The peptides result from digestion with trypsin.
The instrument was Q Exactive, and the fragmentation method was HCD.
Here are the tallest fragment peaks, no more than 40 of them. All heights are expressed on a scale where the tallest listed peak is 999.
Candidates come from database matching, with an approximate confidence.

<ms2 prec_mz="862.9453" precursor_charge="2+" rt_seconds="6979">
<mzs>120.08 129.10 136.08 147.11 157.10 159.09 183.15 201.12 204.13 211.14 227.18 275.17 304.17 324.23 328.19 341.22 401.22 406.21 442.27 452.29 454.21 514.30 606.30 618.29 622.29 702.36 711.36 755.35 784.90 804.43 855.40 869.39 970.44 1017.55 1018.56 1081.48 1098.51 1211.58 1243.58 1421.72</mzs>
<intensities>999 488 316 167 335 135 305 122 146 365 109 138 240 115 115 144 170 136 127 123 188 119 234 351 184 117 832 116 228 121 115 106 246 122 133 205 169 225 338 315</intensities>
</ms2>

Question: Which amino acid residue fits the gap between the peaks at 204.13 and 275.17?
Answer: The distance between the peaks is 71.04, which fits the residue mass of alanine (A), 71.04.

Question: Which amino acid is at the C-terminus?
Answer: The residue is lysine (K).

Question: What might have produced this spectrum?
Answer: [Carbamyl]-LFPLIQTNHPDMAGK
P(correct): 85%

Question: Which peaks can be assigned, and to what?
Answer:
120.08: imm. F
129.10: a1
147.11: y1
157.10: b1
183.15: int(PL-CO)
204.13: y2
211.14: int(PL)
227.18: int(LI)
275.17: y3
304.17: b2
324.23: int(PLI)
401.22: b3
406.21: y4
452.29: int(PLIQ)
514.30: b4
606.30: y11²⁺
618.29: y6
702.36: y13-H2O²⁺
711.36: y13²⁺
755.35: y7
784.90: y14²⁺
869.39: y8
970.44: y9
1081.48: y10-NH3
1098.51: y10
1211.58: y11
1421.72: y13

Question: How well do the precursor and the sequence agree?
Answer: With a calculated m/z of 862.9431, the error comes to +2.6 ppm.